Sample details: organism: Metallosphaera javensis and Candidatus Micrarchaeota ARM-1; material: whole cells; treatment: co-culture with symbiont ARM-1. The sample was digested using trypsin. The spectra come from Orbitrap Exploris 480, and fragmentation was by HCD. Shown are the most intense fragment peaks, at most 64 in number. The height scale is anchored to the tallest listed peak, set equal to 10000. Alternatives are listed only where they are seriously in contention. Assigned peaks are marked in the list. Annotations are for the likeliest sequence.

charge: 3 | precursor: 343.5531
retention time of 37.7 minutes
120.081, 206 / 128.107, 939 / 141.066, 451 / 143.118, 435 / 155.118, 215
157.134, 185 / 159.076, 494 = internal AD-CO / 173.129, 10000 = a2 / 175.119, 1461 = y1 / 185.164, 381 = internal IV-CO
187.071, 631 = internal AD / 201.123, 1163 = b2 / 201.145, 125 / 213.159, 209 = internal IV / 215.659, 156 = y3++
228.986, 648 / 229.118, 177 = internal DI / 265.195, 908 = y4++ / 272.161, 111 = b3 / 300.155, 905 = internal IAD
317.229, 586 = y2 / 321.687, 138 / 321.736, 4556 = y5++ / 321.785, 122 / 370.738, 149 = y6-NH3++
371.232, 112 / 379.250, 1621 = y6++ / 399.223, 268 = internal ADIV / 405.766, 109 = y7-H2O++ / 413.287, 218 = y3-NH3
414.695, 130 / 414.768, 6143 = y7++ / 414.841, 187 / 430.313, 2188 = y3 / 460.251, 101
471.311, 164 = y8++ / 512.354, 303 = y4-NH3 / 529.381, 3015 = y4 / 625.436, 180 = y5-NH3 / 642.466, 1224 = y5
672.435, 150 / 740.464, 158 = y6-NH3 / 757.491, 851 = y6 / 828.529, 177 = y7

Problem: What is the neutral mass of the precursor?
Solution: From (m/z − 1.00728) × 3 we get 1027.637 Da.

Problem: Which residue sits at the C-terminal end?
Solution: The residue is arginine (R).

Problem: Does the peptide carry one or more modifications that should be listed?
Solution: Modified: yes (methylation on K8).

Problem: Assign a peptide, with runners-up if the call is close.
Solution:
1) SIADIVIK[Methyl]R, probability 0.90

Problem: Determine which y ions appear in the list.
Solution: y1, y2, y3, y4, y5, y6, y7 and y8.